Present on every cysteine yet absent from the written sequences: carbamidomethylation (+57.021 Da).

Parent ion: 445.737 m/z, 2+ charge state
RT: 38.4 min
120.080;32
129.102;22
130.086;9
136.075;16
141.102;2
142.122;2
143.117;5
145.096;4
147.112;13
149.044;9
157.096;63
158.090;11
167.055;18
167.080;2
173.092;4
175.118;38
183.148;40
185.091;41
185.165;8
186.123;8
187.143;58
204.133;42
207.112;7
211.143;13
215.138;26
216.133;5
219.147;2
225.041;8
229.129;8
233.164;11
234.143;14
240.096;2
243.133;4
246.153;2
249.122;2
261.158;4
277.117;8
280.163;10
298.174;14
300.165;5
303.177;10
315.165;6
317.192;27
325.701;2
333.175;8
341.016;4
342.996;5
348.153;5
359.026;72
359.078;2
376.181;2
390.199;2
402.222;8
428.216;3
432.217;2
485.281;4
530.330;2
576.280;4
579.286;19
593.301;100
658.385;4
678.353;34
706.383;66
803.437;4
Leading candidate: SPLFEAAR [0.99]
Modifications: none; Explained intensity: 52%; Species: Mus musculus; Stretches of unproven order: F4-E5
Fragment annotation:
175.118  y1
246.153  y2
317.192  y3
593.301  y5
706.383  y6
803.437  y7
402.222  y7++
185.091  b2
298.174  b3
158.090  y1-NH3
229.129  y2-NH3
300.165  y3-NH3
576.280  y5-NH3
167.080  b2-H2O
280.163  b3-H2O
157.096  a2
183.148  PL-CO internal
211.143  PL internal
233.164  LF-CO internal
249.122  FE-CO internal
261.158  LF internal
277.117  FE internal
348.153  FEA internal
390.199  LFE internal
120.080  F immonium

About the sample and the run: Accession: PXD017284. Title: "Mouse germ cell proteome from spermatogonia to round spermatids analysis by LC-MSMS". Sampled organism(s): Mus musculus. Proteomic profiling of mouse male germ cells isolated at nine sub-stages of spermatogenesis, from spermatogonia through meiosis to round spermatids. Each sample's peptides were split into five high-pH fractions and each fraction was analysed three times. Sample details: material: male germ cells; fraction: fraction 2. The enzyme used for digestion was trypsin. Fragmentation: HCD; instrument: Q Exactive HF.